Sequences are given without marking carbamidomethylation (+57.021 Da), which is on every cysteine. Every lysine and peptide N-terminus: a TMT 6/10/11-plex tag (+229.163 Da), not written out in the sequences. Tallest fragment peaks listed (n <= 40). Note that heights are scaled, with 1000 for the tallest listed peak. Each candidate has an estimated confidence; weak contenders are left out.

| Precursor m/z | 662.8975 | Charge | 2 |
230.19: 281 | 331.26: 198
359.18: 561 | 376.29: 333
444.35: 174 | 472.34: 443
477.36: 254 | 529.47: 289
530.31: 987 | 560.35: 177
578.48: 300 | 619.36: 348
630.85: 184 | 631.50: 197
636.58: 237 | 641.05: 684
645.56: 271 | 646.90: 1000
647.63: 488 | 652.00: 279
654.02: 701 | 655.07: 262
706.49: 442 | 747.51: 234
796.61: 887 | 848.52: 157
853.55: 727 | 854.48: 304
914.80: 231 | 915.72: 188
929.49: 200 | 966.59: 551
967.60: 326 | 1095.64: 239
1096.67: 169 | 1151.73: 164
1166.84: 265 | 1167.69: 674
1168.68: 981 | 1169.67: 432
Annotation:
mz,ion
376.29,y1 +K
477.36,y2 +T
578.48,y3 +T
706.49,y4 +Q
853.55,y5 +F
966.59,y6 +I
359.18,b1 +E
472.34,b2 +I
619.36,b3 +F
747.51,b4 +Q
848.52,b5 +T
560.35,y3-H2O
331.26,a1
444.35,a2
654.02,precursor-H2O 2+
854.48,y5 13C
967.60,y6 13C
Putative peptide: EIFQTTK - 99%
Elemental formula: C55[13C]8H103N11[15N]2O17
Calculated monoisotopic mass: 1323.7804 Da
Share of listed intensity explained: 39%
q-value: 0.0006
From protein: Nucleolar protein 8 (NOL8, Q76FK4)
Residues: 999-1005
Protein's organism: Homo sapiens
Observed mass: 1323.780 Da

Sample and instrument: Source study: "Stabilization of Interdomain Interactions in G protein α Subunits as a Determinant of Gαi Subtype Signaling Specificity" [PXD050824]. Taxon: Homo sapiens. Proximity-labeling proteomics compared the interaction partners of the closely related G protein subunits Gαi1 and Gαi2 to explain why Gαi1 engages targets such as PDZ-RhoGEF more strongly. Labeled proteins were digested on bead, multiplexed with TMT 11-plex and fractionated, so each run mixes all conditions. Cleaved with trypsin. Instrument and fragmentation method: Orbitrap Fusion, CID. Expect fragment mass errors of up to 0.5 m/z.